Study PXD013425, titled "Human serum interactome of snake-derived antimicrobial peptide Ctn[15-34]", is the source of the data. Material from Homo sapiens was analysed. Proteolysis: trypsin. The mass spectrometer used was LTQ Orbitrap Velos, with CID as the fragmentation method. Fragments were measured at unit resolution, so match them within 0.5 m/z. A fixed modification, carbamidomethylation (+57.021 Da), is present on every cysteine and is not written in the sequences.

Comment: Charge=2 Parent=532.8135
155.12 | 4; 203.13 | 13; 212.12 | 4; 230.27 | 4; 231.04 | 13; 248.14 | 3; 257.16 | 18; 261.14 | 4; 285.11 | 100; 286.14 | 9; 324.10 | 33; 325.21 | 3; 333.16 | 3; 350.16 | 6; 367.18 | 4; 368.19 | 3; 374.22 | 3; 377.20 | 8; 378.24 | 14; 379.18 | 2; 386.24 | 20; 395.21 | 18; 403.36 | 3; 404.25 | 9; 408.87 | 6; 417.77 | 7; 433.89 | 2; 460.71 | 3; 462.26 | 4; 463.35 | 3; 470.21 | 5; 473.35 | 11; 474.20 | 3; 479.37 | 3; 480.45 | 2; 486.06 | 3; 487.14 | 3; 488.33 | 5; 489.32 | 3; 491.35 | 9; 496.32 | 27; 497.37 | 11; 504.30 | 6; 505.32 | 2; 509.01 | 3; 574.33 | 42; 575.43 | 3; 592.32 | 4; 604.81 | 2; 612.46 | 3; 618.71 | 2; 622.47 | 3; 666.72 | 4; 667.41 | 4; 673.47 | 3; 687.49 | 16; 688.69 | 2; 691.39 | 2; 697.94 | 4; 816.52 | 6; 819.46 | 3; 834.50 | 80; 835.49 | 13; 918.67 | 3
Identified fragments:
* 374.22 = y3
* 473.35 = y4
* 574.33 = y5
* 687.49 = y6
* 834.50 = y7
* 417.77 = y7++
* 231.04 = b2
* 378.24 = b3
* 491.35 = b4
* 592.32 = b5
* 691.39 = b6
* 819.46 = b7
* 918.67 = b8
* 816.52 = y7-H2O
* 673.47 = b6-H2O
* 203.13 = a2
* 350.16 = a3
* 379.18 = b3 isotope
* 474.20 = y4 isotope
* 575.43 = y5 isotope
* 688.69 = y6 isotope
* 835.49 = y7 isotope
Plausible peptides: {"VMFLTVQVK": 0.99}
Mods: none; Elemental formula: C50H85N11O12S; Theoretical neutral mass: 1063.6100 Da; Mass error: +2.3 ppm; Bond coverage: 7 of 8; Organism: Homo sapiens; Neutral mass: 1063.612 Da